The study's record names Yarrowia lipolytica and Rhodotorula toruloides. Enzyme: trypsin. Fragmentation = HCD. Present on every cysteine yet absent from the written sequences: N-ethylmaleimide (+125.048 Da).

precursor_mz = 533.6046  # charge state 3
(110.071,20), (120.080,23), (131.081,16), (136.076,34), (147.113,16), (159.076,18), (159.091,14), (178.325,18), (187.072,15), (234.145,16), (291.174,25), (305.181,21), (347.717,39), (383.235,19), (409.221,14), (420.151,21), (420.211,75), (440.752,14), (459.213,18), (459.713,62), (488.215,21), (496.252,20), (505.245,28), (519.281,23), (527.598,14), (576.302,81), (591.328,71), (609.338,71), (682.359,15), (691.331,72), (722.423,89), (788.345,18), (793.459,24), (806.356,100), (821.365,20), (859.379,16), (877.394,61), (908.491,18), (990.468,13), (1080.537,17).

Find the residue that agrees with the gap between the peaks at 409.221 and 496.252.
Between the peaks lies a gap of 87.031, matching serine (S), for which the residue mass is 87.032.

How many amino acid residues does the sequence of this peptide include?
Residues: 16.

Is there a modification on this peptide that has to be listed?
No, nothing to report.

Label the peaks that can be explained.
immonium H = 110.071, a2 = 131.081, y1 = 147.113, b2 = 159.076, internal AD = 187.072, y2 = 234.145, y3 = 305.181, b4 = 409.221, y4 = 420.211, b5 = 496.252, y5 = 519.281, precursor-H2O³⁺ = 527.598, y6 = 576.302, b6-H2O = 591.328, b6 = 609.338, y7 = 691.331, b7 = 722.423, y8-H2O = 788.345, b8 = 793.459, y8 = 806.356, y9-H2O = 859.379, y9 = 877.394, b9 = 908.491, y10 = 990.468, b11 = 1080.537

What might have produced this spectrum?
SALHSILADDGVDASK
Estimated confidence: 99%

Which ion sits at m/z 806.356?
The peak at m/z 806.356 is assigned to y8, which represents the last 8 residues (DDGVDASK), charge 1+.